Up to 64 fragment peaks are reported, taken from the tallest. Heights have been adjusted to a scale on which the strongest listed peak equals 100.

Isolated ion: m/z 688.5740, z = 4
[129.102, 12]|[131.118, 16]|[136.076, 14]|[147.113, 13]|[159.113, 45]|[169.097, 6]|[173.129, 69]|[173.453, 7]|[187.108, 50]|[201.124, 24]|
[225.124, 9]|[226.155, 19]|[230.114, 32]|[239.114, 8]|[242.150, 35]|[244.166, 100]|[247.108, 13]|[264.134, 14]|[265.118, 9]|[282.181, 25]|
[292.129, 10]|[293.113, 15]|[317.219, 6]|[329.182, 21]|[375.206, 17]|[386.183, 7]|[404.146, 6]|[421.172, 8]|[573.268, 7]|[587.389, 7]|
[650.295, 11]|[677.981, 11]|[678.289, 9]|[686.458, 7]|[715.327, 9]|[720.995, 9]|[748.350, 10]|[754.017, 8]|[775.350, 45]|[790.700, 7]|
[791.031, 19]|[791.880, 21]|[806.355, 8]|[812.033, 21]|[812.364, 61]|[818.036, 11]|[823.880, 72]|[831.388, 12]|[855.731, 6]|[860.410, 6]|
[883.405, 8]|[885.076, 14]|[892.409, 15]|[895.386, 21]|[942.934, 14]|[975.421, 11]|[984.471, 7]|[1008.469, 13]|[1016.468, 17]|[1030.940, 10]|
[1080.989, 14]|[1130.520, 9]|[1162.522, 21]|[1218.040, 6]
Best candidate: VSIQYEFTHPFEQHLM(ox)NMQMPK (confidence 80%); else VSIQYEFTHPFEQHLMNM(ox)QMPK (confidence 20%)
The doubt is over which residue is modified.
Source protein: Periplasmic component of nickel/cobalt ECF transporter, NikK (SMUL_1631, A0AA86AMC1)
Location: 36-57
Precursor neutral mass: 2750.267 Da
Fragment annotation for the leading candidate:
y1	147.113
y2	244.166
y3	375.206
y6	748.350
y7	895.386
y8	1008.469
y9^2	573.268
y12^2	775.350
y13^2	823.880
y14^2	892.409
y15^2	942.934
y16^2	1016.468
y16^3	677.981
y17^2	1080.989
y17^3	720.995
y18^2	1162.522
y19^3	818.036
y20^3	855.731
b2	187.108
y1-H2O	129.102
y2-H2O	226.155
y7-CH4SO	831.388
y13-CH4SO^2	791.880
y14-CH4SO^2	860.410
y14-H2O^2	883.405
y16-CH4SO^2	984.471
y18-CH4SO^2	1130.520
y19-NH3^2	1218.040
b2-H2O	169.097
b3-H2O	282.181
a2	159.113
SI-CO internal	173.129
SI internal	201.124
TH internal	239.114
IQ internal	242.150
QY-CO internal	264.134
YE-CO internal	265.118
QY internal	292.129
YE internal	293.113
SIQ internal	329.182
FTH internal	386.183
QYE internal	421.172
immonium Y	136.076

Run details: Species in the dataset: Sulfurospirillum multivorans and Sulfurospirillum cavolei NBRC 109482. Cells lysed by bead mill; crude extract run briefly into SDS gel, band excised, reduced, alkylated, trypsin digested, ZipTip desalted; nano-LC C18 90 min gradient, Orbitrap Fusion DDA with HCD. The sample: material: cells; extract: crude extract, short SDS gel cleanup. Protease for the digest: trypsin. The fragmentation method was HCD, and the measurements were made on Orbitrap Fusion.